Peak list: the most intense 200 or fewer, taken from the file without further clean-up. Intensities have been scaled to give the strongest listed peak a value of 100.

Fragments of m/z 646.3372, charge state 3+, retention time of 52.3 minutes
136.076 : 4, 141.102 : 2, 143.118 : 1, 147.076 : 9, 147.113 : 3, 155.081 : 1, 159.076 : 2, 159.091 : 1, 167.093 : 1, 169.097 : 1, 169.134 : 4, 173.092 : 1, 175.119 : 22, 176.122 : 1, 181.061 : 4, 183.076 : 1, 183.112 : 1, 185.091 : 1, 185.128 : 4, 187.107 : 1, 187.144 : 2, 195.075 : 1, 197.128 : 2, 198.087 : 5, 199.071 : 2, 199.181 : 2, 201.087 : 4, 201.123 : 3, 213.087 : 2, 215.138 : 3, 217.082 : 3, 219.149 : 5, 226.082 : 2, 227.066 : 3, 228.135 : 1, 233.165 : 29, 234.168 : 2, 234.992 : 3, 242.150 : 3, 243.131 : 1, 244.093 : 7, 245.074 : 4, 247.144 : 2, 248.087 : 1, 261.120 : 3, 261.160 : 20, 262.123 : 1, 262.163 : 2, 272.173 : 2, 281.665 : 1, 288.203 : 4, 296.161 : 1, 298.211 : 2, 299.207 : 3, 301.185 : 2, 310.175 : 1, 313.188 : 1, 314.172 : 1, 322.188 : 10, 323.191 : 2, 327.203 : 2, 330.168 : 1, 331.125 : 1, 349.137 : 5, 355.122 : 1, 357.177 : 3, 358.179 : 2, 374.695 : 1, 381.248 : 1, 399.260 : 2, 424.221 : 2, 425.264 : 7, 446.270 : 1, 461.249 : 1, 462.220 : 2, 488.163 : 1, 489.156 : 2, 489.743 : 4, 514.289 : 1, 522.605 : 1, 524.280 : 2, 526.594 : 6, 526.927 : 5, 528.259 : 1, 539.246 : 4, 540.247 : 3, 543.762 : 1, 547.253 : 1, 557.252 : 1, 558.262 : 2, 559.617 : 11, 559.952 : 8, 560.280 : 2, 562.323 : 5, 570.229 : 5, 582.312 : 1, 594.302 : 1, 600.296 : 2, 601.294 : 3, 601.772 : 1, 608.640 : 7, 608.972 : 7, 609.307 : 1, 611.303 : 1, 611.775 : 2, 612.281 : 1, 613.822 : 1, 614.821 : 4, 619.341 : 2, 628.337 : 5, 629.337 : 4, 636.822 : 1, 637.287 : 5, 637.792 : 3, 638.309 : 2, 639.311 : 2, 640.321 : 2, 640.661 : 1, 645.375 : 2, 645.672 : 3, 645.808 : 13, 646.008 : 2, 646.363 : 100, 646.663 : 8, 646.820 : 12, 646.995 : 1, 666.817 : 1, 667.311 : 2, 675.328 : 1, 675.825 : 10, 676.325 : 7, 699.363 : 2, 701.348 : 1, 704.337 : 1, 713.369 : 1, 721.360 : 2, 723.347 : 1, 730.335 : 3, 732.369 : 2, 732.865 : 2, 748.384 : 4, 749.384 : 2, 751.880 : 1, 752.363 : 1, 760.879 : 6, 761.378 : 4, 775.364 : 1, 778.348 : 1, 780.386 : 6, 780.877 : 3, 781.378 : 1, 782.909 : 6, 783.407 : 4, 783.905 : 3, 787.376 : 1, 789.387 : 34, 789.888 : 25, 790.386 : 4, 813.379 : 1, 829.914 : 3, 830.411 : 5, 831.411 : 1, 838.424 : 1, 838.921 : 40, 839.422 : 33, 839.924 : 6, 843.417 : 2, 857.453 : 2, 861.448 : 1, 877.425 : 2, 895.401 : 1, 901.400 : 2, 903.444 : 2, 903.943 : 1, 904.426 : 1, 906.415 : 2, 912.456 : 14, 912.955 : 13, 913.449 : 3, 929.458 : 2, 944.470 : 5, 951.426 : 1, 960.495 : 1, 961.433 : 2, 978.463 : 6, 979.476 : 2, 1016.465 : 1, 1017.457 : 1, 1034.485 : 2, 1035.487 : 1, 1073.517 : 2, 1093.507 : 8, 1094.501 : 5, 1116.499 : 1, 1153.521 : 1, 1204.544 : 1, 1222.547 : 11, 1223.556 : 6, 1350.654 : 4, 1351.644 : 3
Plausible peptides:
1) IFVGGIKEDTEE[Carbamidomethyl]HHLR: 25%
2) LFVGGIKEDTEE[Carbamidomethyl]HHLR: 25%
3) IFVGGIKEDTEEH[Carbamidomethyl]HLR: 20%
Observed mass: 1935.990 Da
Labelled peaks (best match): 175.119 = y1, 176.122 = y1 isotope, 199.071 = internal DT-H2O, 217.082 = internal DT, 219.149 = internal FV-CO, 228.135 = internal GGI, 233.165 = a2, 234.168 = a2 isotope, 247.144 = internal FV, 261.160 = b2, 262.163 = b2 isotope, 281.665 = y4^2, 288.203 = y2, 299.207 = internal GIK, 327.203 = internal VGGI, 374.695 = y5^2, 425.264 = y3, 489.743 = y7^2, 526.594 = y13^3, 526.927 = y13^3 isotope, 547.253 = y8^2, 559.617 = y14^3, 559.952 = y14^3 isotope, 562.323 = y4, 608.640 = y15^3, 608.972 = y15^3 isotope, 609.307 = y15^3 2nd isotope, 611.775 = y9^2, 612.281 = y9^2 isotope, 666.817 = y10-H2O^2, 667.311 = y10-NH3^2, 675.825 = y10^2, 676.325 = y10^2 isotope, 732.369 = y11^2, 732.865 = y11^2 isotope, 748.384 = y5, 749.384 = y5 isotope, 751.880 = y12-H2O^2, 752.363 = y12-NH3^2, 760.879 = y12^2, 761.378 = y12^2 isotope, 780.386 = y13-H2O^2, 780.877 = y13-NH3^2, 781.378 = y13-NH3^2 isotope, 789.387 = y13^2, 789.888 = y13^2 isotope, 790.386 = y13^2 2nd isotope, 829.914 = y14-H2O^2, 830.411 = y14-NH3^2, 838.921 = y14^2, 839.422 = y14^2 isotope, 839.924 = y14^2 2nd isotope, 877.425 = y6, 903.444 = y15-H2O^2, 903.943 = y15-H2O^2 isotope, 912.456 = y15^2, 912.955 = y15^2 isotope, 913.449 = y15^2 2nd isotope, 978.463 = y7, 1093.507 = y8, 1094.501 = y8 isotope, 1204.544 = y9-H2O, 1222.547 = y9, 1223.556 = y9 isotope, 1350.654 = y10

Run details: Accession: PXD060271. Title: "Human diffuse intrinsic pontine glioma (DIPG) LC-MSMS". In terms of species, the sample is from Homo sapiens. Sample details: material: cells; extract: anti-Flag immunoprecipitation. Digestion: trypsin. Which instrument and fragmentation? Q Exactive HF and HCD.